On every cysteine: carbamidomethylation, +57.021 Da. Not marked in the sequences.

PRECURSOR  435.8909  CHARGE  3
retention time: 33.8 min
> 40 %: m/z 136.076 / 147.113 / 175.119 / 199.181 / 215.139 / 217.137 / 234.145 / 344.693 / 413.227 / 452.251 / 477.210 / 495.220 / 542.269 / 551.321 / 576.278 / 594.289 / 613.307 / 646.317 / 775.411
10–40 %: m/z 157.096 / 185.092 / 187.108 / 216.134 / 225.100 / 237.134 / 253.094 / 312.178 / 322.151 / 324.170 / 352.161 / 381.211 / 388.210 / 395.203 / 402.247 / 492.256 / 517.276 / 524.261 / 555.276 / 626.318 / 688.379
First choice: EIHDVVAETHR
Confidence: 0.99
Formula: C55H88N18O19
Bond coverage: 7 of 10
Organism: Bombyx mori
Measured neutral mass: 1304.651 Da
Order not fixed by the main ion series: E1-D4
Labelled peaks: 175.12 y_1, 215.14 a_2, 312.18 y_2, 352.16 int. HDV, 413.23 y_3, 477.21 b_4-H2O, 495.22 b_4, 524.26 y_4-H2O, 542.27 y_4, 576.28 b_5-H2O, 594.29 b_5, 613.31 y_5

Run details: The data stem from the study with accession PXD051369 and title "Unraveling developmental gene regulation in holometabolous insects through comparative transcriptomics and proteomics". Taxon: Bombyx mori. The sample: material: whole animal; time: egg, freshly laid (white); stage: egg. Proteins were digested with trypsin. The measurements used Orbitrap Exploris 480 as the mass spectrometer and HCD for fragmentation.